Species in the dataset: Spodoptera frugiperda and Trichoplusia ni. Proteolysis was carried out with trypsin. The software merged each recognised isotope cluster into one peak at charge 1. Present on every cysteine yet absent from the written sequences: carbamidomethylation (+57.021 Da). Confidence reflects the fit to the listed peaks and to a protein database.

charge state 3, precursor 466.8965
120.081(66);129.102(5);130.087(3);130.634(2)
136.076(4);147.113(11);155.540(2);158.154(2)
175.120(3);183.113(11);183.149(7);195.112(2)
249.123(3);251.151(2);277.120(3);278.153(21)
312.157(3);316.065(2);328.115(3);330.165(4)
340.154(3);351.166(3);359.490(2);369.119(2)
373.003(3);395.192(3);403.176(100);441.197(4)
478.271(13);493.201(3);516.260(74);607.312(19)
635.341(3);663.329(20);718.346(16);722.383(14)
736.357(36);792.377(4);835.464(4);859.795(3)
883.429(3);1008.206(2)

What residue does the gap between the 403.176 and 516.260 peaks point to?
The difference is 113.084, which corresponds to leucine or isoleucine (L/I), residue mass 113.084.

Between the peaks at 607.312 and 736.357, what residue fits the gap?
The residue matching the gap of 129.045 is glutamate (E), residue mass 129.043.

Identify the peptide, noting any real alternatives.
1. RMDIFEESIMK: secure

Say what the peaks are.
[(403.18, "b3"), (516.26, "b4"), (120.08, "immonium F"), (736.36, "y6"), (278.15, "y2"), (663.33, "b5"), (607.31, "y5"), (718.35, "y6-H2O"), (478.27, "y4"), (147.11, "y1"), (129.10, "y1-H2O"), (792.38, "b6"), (330.17, "int ESI"), (883.43, "y7"), (130.09, "y1-NH3"), (277.12, "int FE"), (312.16, "int ESI-H2O"), (249.12, "int FE-CO")]

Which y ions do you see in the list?
y1, y2, y4, y5, y6 and y7.